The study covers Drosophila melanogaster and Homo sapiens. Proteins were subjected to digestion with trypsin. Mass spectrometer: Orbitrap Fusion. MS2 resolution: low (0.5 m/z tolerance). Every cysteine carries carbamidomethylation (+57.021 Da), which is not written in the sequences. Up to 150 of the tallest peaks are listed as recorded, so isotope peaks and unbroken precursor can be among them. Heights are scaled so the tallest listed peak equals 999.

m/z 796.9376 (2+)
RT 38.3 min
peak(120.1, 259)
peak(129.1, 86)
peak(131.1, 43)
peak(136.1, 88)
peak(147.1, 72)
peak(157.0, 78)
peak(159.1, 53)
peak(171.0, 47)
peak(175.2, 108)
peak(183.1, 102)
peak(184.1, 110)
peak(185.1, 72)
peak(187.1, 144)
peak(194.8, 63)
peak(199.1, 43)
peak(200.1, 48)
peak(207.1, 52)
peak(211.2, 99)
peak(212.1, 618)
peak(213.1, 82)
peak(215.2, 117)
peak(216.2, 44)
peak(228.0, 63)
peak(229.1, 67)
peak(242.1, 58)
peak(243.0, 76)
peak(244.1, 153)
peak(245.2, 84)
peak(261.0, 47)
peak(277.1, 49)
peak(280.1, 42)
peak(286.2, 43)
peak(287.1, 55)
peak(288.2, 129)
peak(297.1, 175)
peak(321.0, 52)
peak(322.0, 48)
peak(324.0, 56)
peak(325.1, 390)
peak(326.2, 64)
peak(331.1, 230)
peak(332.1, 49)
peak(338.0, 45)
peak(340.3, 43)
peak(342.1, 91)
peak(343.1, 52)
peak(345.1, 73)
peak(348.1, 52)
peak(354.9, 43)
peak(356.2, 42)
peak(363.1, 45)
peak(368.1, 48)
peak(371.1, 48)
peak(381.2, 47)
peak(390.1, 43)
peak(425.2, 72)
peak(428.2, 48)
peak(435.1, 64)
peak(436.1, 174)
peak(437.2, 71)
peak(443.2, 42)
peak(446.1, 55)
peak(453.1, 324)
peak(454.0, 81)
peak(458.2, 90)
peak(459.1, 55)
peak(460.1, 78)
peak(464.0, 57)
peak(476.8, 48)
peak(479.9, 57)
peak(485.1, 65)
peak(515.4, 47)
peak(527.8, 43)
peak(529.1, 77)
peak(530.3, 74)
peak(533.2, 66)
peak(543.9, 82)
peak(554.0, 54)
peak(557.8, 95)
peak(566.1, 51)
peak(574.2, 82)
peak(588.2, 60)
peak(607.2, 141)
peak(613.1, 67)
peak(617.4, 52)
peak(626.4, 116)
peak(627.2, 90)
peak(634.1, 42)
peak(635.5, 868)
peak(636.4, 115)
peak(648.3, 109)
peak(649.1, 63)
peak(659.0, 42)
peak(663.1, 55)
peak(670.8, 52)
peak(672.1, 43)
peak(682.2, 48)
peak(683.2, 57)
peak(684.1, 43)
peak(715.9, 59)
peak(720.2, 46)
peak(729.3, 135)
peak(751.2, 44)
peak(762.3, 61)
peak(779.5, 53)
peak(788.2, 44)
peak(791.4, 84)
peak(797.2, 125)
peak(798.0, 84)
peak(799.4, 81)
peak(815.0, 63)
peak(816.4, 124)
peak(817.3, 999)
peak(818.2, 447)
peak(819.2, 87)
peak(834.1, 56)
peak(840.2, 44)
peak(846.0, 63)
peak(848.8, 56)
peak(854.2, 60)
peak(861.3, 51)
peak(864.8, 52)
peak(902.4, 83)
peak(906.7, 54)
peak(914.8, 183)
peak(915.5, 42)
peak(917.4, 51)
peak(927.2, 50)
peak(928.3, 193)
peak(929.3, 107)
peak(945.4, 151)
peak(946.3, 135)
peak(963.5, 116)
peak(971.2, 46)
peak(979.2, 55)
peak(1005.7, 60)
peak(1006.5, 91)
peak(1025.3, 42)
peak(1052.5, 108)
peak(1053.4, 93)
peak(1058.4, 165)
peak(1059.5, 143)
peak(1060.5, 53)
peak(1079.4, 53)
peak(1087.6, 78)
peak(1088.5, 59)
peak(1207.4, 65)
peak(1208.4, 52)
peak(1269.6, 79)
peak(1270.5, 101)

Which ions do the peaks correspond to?
120.1 = F immonium, 129.1 = y1-H2O, 147.1 = y1, 183.1 = a2, 244.1 = y2, 331.1 = y3, 443.2 = y4-NH3, 460.1 = y4, 607.2 = y5, 635.5 = y11++, 648.3 = b6, 720.2 = y6, 817.3 = y7, 818.2 = y7 isotope, 945.4 = y8, 1058.4 = y9, 1269.6 = y11

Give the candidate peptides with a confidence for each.
1) (pyro)-QVIPNLQPLFESPK, near certain, 99%

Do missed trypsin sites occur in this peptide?
None.

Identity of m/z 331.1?
The peak at m/z 331.1 comes from y3, that is, the last 3 residues (SPK), charge 1+.

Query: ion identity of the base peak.
At m/z 817.3 the ion is y7, which denotes the last 7 residues (PLFESPK), charge 1+.